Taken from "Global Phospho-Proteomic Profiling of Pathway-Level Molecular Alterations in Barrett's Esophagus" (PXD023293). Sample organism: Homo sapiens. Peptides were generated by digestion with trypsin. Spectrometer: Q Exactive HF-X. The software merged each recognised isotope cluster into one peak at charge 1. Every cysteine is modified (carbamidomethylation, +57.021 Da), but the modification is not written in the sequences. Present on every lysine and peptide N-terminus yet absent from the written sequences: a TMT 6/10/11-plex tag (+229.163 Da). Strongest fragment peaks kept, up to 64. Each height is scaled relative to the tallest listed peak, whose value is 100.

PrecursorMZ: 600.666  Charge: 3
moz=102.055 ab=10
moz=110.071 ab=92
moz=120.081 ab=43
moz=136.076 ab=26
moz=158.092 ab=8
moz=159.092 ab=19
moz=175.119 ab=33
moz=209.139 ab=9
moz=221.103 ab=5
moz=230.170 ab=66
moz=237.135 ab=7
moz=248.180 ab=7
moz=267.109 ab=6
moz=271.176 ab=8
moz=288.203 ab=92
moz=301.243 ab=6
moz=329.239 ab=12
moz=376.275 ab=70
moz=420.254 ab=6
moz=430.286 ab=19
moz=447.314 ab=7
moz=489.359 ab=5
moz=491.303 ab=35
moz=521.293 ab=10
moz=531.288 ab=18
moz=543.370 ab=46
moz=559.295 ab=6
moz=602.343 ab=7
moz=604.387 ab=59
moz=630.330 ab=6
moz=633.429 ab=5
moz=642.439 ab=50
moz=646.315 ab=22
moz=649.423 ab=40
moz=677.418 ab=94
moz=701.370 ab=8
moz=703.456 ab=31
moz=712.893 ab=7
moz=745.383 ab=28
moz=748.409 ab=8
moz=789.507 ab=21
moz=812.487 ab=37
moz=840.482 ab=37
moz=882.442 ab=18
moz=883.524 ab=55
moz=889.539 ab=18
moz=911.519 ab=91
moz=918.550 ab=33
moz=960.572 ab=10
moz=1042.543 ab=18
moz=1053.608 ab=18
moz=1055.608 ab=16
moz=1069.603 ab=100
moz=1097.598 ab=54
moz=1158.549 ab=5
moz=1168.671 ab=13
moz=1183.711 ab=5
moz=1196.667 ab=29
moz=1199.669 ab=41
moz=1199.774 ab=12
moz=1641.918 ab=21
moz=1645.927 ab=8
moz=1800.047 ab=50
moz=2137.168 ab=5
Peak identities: {"imm. E": 102.06, "imm. H": 110.07, "imm. F": 120.08, "y1-NH3": 158.09, "y1": 175.12, "tag ion": 230.17, "y2-NH3": 271.18, "y2": 288.20, "a1": 301.24, "b1": 329.24, "b2": 430.29, "y4": 531.29, "b3": 543.37, "b4": 642.44, "y5": 646.32, "y6": 745.38, "b5": 789.51, "y7": 882.44, "b6": 918.55, "b7": 1055.61, "y9": 1158.55}
What it could be:
1. VTLVFEHVDQDLR, probability 99%
Modifications: only the fixed ones
Elemental formula: C78[13C]4H131N20[15N]O24
Calculated monoisotopic mass: 1798.9780 Da
Matched intensity: 37%
Protein: Cyclin-dependent kinase 4 (CDK4, P11802)
Order not fixed by the main ion series: Q10-D11